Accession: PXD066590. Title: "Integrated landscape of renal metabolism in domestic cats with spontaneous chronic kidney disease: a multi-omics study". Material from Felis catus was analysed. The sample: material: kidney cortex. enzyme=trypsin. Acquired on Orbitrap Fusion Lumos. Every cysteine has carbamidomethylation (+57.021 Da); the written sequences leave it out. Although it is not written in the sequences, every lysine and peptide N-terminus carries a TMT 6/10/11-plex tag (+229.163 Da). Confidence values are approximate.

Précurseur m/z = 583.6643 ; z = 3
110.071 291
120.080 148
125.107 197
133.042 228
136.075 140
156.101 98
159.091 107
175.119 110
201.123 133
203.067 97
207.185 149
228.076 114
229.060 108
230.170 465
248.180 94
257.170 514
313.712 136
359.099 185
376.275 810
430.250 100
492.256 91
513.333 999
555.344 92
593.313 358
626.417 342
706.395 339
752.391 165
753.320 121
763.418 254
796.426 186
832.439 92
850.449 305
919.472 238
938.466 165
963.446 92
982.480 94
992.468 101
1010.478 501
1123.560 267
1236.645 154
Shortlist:
#1 AEYLGSCLLHK (0.99)
Protein: Long-chain-fatty-acid--CoA ligase (ACSL5, A0ABI7W132)
Taxon: Felis catus
Neutral mass: 1747.971 Da
Annotation: 110.07 = Imm-H; 133.04 = Imm-C(cam); 136.08 = Imm-Y; 230.17 = intact tag; 257.17 = y(2)++; 313.71 = y(3)++; 376.28 = y(1); 430.25 = b(2); 513.33 = y(2); 593.31 = b(3); 626.42 = y(3); 706.40 = b(4); 763.42 = b(5); 832.44 = b(6)-H2O; 850.45 = b(6); 982.48 = a(7); 992.47 = b(7)-H2O; 1010.48 = b(7); 1123.56 = b(8); 1236.65 = b(9)